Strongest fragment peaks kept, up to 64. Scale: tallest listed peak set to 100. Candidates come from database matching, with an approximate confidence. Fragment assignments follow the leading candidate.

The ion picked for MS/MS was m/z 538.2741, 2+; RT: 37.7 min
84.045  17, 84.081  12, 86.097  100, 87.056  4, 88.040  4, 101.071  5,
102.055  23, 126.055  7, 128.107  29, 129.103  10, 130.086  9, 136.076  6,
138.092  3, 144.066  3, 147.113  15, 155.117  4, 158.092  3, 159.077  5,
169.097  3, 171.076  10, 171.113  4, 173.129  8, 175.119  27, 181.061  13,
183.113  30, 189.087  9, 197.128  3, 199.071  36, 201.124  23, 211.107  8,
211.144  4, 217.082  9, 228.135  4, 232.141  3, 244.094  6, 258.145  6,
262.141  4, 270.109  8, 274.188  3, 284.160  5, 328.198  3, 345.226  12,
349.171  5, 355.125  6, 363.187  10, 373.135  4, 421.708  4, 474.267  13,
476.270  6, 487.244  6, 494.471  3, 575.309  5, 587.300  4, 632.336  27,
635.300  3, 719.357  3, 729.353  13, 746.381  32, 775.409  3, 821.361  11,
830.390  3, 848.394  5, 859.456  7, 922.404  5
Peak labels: 175.119 (y1); 274.188 (y2); 345.226 (y3); 474.267 (y4); 575.309 (y5); 632.336 (y6); 746.381 (y7); 859.456 (y8); 217.082 (b2); 158.092 (y1-NH3); 328.198 (y3-NH3); 729.353 (y7-NH3); 199.071 (b2-H2O); 102.055 (a1); 189.087 (a2); 159.077 (int(GT)); 171.113 (int(AV)); 173.129 (int(SI-CO)); 183.113 (int(SI-H2O)); 201.124 (int(SI)); 228.135 (int(IN)); 84.045 (imm. E-H2O); 86.097 (imm. L/I); 87.056 (imm. N)
Sequences that fit:
1. ESINGTEAVR	99%
Modified residues: none | Molecular formula: C43H74N14O18 | Theoretical neutral mass: 1074.5306 Da | Error: +2.9 ppm | Bond coverage: 8 of 9 | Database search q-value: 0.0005 | Species: Mycolicibacterium smegmatis

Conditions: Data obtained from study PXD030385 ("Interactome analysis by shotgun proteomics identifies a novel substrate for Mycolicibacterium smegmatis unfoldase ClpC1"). The specimen is from Mycolicibacterium smegmatis MC2 155. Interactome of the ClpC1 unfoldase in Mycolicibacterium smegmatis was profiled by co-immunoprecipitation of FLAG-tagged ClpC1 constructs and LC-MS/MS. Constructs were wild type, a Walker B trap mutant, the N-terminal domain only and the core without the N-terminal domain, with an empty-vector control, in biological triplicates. The sample: strain: MC2155; treatment: anti-FLAG co-immunoprecipitation. Protease for the digest: trypsin. The mass spectrometer used for acquisition was Q Exactive.